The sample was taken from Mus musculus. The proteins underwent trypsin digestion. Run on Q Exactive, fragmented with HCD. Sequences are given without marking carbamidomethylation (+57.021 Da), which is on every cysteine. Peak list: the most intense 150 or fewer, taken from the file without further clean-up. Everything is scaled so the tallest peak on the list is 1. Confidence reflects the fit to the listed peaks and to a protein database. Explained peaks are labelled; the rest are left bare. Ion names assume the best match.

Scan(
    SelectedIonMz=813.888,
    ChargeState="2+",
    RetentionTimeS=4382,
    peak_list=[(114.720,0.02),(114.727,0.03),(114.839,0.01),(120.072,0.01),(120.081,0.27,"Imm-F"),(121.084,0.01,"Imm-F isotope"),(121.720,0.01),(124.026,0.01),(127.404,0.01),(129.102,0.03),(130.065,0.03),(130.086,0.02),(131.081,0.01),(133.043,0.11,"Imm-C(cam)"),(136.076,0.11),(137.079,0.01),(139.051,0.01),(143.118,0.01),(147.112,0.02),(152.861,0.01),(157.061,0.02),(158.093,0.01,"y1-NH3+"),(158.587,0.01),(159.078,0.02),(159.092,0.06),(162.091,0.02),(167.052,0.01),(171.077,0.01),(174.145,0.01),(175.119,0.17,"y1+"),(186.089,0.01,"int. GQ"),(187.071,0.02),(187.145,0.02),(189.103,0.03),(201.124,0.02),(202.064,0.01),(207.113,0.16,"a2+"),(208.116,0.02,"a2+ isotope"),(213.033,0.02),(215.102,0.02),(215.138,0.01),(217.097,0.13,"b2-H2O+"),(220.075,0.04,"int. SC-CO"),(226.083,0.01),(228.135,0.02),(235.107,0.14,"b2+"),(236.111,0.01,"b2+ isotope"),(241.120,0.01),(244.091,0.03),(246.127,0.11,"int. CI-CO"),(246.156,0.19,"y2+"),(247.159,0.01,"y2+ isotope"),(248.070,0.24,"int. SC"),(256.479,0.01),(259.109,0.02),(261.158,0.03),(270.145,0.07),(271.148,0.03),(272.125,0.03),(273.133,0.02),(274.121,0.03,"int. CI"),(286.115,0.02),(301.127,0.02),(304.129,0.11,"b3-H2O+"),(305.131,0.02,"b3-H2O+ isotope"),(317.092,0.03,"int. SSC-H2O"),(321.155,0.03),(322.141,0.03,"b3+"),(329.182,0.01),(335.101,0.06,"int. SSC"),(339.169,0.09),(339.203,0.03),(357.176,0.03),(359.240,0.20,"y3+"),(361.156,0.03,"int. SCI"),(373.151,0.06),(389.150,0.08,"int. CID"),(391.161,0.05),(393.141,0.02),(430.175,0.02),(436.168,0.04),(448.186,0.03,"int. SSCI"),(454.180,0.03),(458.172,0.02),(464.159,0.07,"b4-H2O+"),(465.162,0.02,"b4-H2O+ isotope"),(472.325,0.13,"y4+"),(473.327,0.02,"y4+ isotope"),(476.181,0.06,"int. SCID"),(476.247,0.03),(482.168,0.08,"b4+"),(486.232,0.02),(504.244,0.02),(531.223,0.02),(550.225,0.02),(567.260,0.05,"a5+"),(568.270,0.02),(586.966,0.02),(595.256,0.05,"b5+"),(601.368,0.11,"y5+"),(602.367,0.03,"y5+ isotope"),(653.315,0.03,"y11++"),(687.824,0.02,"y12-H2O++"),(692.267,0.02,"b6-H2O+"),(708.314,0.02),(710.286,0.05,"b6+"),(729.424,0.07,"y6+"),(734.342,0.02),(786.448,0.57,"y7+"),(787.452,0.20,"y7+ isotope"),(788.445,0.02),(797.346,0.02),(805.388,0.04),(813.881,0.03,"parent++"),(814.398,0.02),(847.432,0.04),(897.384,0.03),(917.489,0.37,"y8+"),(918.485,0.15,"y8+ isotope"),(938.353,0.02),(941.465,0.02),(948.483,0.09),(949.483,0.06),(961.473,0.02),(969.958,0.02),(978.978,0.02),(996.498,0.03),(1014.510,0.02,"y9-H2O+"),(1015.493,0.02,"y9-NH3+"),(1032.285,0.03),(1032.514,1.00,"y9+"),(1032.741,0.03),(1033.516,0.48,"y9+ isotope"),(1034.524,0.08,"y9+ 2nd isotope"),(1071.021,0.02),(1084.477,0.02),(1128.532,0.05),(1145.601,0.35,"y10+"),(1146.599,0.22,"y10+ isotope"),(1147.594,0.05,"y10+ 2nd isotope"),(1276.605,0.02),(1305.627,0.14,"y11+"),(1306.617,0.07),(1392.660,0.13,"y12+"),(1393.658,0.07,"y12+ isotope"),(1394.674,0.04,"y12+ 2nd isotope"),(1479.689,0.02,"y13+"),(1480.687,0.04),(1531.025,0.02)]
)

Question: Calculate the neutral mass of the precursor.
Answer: 1625.761 Da, found by subtracting 1.00728 from the m/z and multiplying the difference by 2.

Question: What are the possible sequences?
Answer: FSSCIDMGQELLAR
Confidence: almost certain